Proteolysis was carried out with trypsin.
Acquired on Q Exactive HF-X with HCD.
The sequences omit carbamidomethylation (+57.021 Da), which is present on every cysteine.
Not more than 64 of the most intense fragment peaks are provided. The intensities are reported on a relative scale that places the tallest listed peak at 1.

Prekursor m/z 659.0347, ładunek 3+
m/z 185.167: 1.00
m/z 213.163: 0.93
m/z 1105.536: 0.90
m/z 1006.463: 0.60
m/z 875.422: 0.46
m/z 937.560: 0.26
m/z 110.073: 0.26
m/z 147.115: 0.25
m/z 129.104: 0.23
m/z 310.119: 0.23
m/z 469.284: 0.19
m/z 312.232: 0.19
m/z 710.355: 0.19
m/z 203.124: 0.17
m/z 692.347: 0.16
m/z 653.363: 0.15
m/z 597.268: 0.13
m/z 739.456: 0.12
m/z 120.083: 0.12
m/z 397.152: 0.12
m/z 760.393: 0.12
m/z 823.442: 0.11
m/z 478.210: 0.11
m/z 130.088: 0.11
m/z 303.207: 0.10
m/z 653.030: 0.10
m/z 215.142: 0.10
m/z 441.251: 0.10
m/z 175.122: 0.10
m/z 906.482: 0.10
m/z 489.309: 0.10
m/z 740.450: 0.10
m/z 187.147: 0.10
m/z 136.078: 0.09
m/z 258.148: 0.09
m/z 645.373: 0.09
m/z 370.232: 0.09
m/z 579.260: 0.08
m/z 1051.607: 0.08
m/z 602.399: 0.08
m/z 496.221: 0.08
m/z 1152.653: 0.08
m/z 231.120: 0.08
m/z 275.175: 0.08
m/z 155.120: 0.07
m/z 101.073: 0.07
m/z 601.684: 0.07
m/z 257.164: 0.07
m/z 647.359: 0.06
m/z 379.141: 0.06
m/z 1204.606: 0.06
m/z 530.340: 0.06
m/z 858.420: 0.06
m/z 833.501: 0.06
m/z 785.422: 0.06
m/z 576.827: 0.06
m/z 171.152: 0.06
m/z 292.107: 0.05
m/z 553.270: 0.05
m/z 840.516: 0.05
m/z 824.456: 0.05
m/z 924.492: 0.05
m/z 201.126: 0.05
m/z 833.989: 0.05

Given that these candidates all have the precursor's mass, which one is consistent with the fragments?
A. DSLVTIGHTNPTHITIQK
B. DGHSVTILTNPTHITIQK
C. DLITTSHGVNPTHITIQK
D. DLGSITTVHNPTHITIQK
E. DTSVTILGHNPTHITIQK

B, namely DGHSVTILTNPTHITIQK. Compare the matched b and y ions: 13 for A, 18 for B, 10 for C, 10 for D and 10 for E.

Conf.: near certain
Ion assignments: 937.560 is y8, 110.073 is imm(H), 147.115 is y1, 129.104 is y1-H2O, 310.119 is b3, 469.284 is y8++, 710.355 is b7, 692.347 is b7-H2O, 653.363 is precursor-NH3+++, 597.268 is b6, 739.456 is y6, 397.152 is b4, 823.442 is b8, 478.210 is b5-H2O, 130.088 is y1-NH3, 653.030 is precursor-H2O+++, 906.482 is b9-H2O, 489.309 is y4, 258.148 is y2-NH3, 370.232 is y6++, 579.260 is b6-H2O, 1051.607 is y9, 602.399 is y5, 496.221 is b5, 1152.653 is y10, 275.175 is y2, 101.073 is imm(Q), 601.684 is y16+++, 257.164 is y2-H2O, 379.141 is b4-H2O, 785.422 is b15-H2O++, 576.827 is y10++, 292.107 is b3-H2O, 924.492 is b9